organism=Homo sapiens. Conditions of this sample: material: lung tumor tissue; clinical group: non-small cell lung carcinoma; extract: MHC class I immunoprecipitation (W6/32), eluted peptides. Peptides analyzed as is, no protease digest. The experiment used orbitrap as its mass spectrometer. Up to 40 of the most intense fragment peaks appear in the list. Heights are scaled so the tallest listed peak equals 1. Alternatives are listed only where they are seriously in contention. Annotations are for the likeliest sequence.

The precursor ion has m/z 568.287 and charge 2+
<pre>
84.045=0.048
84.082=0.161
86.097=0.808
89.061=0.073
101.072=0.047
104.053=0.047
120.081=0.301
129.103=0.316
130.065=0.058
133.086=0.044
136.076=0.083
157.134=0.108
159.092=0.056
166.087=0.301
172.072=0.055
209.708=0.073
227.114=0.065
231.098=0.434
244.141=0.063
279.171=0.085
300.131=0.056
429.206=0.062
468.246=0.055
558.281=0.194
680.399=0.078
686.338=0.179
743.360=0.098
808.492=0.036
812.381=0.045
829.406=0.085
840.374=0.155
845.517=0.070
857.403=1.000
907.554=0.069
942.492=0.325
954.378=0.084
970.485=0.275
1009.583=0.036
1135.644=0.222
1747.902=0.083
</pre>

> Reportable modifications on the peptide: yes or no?
No reportable modification.

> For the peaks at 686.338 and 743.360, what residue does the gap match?
The distance between the peaks is 57.022, which fits the residue mass of glycine (G), 57.021.

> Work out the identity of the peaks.
166.087 is y1 +F, 279.171 is y2 +I, 244.141 is b2 +SR, 558.281 is b4 +WQ, 686.338 is b5 +Q, 743.360 is b6 +G, 857.403 is b7 +N, 429.206 is b7^2+, 970.485 is b8 +I, 227.114 is b2-17, 840.374 is b7-17, 829.406 is a7, 942.492 is a8, 172.072 is internal-GN, 300.131 is internal-QGN, 84.045 is imm. Q-17, 86.097 is imm. L/I, 101.072 is imm. Q, 120.081 is imm. F, 159.092 is imm. W

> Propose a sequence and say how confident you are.
#1 SRWQQGNIF 99%

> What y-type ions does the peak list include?
y1 and y2.

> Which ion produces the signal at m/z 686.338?
The ion b5 accounts for m/z 686.338: the first 5 residues (SRWQQ), charge 1+.

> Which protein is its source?
Immunoglobulin heavy constant gamma 3 (IGHG3, P01860), residues 345 to 353.

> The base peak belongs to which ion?
m/z: 857.403 | Ion: b7 | Description: the first 7 residues (SRWQQGN), charge 1+